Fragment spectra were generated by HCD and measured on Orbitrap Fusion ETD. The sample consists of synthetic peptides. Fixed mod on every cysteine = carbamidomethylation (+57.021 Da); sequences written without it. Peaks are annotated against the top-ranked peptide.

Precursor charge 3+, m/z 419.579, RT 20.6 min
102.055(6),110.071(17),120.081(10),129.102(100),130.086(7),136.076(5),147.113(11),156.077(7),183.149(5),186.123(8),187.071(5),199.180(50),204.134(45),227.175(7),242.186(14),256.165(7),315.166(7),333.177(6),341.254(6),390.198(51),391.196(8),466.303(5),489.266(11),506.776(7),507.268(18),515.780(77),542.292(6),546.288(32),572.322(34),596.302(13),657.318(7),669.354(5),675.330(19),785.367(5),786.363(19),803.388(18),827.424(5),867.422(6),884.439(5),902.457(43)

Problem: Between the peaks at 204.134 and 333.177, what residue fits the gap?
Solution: Observed 129.043, residue mass 129.043, matched to glutamate (E).

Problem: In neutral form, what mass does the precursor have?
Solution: First m/z − 1.00728, then × 3: 1255.715 Da.

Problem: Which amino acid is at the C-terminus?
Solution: Lysine [K].

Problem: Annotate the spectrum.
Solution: 147.113 -> y1, 204.134 -> y2, 333.177 -> y3, 390.198 -> y4, 489.266 -> y5, 546.288 -> y6, 675.330 -> y7, 803.388 -> y8, 902.457 -> y9, 515.780 -> y10 2+, 572.322 -> y11 2+, 227.175 -> b2, 129.102 -> y1-H2O, 130.086 -> y1-NH3, 186.123 -> y2-H2O, 315.166 -> y3-H2O, 657.318 -> y7-H2O, 786.363 -> y8-NH3, 884.439 -> y9-H2O, 506.776 -> y10-H2O 2+, 507.268 -> y10-NH3 2+, 199.180 -> a2, 187.071 -> internal-EG, 242.186 -> internal-IK, 341.254 -> internal-IKV, 102.055 -> E immonium, 391.196 -> y4 13C

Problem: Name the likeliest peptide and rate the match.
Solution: LIKVQEGVGEGK 0.99

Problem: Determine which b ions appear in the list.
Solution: b2.

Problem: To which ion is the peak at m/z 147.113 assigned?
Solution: m/z 147.113 is labelled y1, which refers to the last residue (K), charge 1+.

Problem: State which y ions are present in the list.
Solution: y1, y2, y3, y4, y5, y6, y7, y8, y9, y10 and y11.